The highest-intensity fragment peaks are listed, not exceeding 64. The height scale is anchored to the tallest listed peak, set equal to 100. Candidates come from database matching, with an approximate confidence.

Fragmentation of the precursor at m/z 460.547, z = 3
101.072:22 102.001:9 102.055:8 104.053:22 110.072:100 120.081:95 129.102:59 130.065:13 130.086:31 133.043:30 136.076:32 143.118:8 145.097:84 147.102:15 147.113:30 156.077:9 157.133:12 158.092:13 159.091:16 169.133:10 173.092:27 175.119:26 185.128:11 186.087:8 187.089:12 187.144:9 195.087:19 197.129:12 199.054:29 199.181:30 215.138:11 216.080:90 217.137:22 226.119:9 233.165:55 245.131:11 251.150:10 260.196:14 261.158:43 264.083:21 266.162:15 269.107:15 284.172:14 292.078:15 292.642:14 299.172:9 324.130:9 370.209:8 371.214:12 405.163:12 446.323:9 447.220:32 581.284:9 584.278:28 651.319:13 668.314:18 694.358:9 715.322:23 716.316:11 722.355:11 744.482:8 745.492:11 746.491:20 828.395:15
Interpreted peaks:
y1 +K 147.113
y2 +N 261.158
y4 +GE 447.220
y5 +H 584.278
y5++ 292.642
y6 +M 715.322
y7 +L 828.395
b2 +C[+57.0215]M 292.078
b3 +L 405.163
y1-H2O 129.102
y1-NH3 130.086
y3-NH3++ 187.089
a1 133.043
a2 264.083
int. HGE 324.130
Imm-E 102.055
Imm-M 104.053
Imm-H 110.072
Imm-F 120.081
Peptide call: C[+57.0215]MLFLMHGENK
Match probability: 99%
Close rivals: none found
Calculated monoisotopic mass: 1378.6196 Da; Share of listed intensity explained: 42%; Bonds covered: 8 of 10; Measured neutral mass: 1378.619 Da

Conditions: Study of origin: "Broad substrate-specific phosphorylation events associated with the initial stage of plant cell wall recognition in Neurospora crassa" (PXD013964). The sample derives from Neurospora crassa. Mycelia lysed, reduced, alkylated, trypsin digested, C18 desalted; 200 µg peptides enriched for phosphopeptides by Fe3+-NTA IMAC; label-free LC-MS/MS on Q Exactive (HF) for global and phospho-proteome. Recorded for this sample: strain: FGSC 2489; genotype: wild type; medium: Vogel's salts, pre-grown on 2% sucrose; treatment: glucomannodextrins; dose: 2 mM; time: 2 minute. Proteins were subjected to digestion with trypsin.